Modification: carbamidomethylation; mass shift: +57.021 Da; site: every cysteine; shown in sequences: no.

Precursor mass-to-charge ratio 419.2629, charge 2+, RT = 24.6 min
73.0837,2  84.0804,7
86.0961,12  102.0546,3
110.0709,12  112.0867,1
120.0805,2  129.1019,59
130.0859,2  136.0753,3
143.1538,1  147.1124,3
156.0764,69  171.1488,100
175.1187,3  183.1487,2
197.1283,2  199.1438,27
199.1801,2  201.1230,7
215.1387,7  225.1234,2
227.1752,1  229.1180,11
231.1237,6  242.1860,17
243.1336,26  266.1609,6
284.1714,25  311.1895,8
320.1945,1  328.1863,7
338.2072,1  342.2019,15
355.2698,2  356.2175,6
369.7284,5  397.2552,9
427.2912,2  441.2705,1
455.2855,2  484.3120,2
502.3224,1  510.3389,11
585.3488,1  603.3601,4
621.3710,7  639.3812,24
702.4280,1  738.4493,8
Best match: VVELIKH (prob. 99%)
PTMs: none
Chemical formula: C39H68N10O10
Calculated mass: 836.5120 Da
Precursor mass error: -0.9 ppm
Share of listed intensity explained: 82%
Cleavages seen: 6 of 6
Precursor neutral mass: 836.511 Da
Order not fixed by the main ion series: none
Fragment ions:
171.15 a2
156.08 y1
199.14 b2
243.13 int(EL)
284.17 y2
639.38 y5
242.19 int(IK)
342.20 int(VEL)
86.10 imm(L/I)
110.07 imm(H)
229.12 int(VE)
510.34 y4
397.26 y3
738.45 y6
311.19 y5-H2O++
621.37 y5-H2O
328.19 b3
201.12 int(VE-CO)
84.08 imm(K-NH3)
215.14 int(EL-CO)
356.22 int(ELI)
266.16 y2-H2O
369.73 y6++
102.05 imm(E)
455.29 int(VELI)
484.31 int(ELIK)
199.18 int(LI-CO)
225.12 int(EL-H2O)
355.27 int(LIK)
320.19 y5++
227.18 int(LI)
441.27 b4
338.21 int(ELI-H2O)

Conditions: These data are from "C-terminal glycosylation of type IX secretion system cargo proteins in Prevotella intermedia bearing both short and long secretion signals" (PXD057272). Origin (species): Prevotella intermedia ATCC 25611 = DSM 20706. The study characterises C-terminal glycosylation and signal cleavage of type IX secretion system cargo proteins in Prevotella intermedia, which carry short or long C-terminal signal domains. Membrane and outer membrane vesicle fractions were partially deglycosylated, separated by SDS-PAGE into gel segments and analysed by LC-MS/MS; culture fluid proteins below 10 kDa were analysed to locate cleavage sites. The sample: strain: ATCC 25611; medium: brain-heart infusion and tryptic soy broth with hemin, vitamin K and cysteine; time: 24 h growth. The protease here was trypsin. These spectra were measured on Orbitrap Fusion Lumos.